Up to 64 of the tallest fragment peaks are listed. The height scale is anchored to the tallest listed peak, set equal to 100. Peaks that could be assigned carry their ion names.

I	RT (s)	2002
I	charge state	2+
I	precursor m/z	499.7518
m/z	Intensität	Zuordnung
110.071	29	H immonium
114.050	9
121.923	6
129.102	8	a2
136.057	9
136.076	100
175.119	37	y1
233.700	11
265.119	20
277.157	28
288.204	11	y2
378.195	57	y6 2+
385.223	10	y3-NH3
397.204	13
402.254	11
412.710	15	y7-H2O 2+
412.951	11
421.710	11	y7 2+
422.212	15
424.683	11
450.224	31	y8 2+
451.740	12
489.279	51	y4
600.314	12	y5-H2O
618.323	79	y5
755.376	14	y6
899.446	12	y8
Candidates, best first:
- VGSHESNIR, fairly confident, 90%
Elemental formula: C40H67N15O15; Monoisotopic mass: 997.4941 Da; Mass error: -5.1 ppm; Matched intensity: 60%; Bond coverage: 7 of 8; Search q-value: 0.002; Observed mass: 997.489 Da; Cleavage: one end was not made by the enzyme

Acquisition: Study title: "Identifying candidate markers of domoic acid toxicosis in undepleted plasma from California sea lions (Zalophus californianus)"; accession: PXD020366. The sample under study is from Zalophus californianus. The sample: material: plasma, undepleted. Enzymatic digestion was performed using trypsin. These spectra were measured on Orbitrap Fusion Lumos.